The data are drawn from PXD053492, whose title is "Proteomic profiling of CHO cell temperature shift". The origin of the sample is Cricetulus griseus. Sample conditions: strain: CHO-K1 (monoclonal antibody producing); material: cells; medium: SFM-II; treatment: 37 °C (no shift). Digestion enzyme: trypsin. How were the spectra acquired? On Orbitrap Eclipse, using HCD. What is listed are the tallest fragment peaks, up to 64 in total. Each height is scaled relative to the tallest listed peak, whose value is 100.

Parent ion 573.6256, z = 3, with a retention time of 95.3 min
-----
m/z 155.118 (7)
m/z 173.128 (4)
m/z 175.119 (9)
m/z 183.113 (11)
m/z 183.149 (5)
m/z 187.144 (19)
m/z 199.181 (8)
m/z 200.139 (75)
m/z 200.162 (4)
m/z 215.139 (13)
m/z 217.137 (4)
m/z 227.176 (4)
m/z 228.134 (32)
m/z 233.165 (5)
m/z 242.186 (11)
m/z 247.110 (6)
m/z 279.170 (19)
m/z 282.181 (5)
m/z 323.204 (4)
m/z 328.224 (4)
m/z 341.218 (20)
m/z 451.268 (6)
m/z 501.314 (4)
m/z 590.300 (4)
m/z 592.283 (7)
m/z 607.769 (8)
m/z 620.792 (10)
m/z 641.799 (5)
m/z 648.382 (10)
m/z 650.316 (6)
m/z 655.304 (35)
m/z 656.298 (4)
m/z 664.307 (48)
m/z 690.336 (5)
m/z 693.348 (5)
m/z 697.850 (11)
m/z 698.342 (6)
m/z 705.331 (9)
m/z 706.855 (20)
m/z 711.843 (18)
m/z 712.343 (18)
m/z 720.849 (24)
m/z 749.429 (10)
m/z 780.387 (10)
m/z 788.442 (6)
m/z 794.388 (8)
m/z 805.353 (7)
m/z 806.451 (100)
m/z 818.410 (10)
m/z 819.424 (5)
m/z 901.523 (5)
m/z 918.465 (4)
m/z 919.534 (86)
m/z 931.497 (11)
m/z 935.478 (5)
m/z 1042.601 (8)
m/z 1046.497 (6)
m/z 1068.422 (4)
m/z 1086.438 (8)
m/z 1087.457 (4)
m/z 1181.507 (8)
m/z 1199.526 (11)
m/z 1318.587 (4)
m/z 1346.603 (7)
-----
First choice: LKGEMMDLQHGSLFL
ID confidence: firm
Next best: n/a
PTMs: none; Theoretical neutral mass: 1717.8531 Da; Bond coverage: 9 of 14; Cleavage: one end was not made by the enzyme; Residues whose order the peaks leave open: L1-K2, G3-M6, L8-Q9
Fragment annotation: y2 = 279.170 | b2 = 242.186 | b6 = 690.336 | b7 = 805.353 | b9 = 1046.497 | b10²⁺ = 592.283 | b11²⁺ = 620.792 | b12²⁺ = 664.307 | b13²⁺ = 720.849 | b14²⁺ = 794.388 | b3-NH3 = 282.181 | b12-H2O²⁺ = 655.304 | b13-H2O²⁺ = 711.843 | b13-NH3²⁺ = 712.343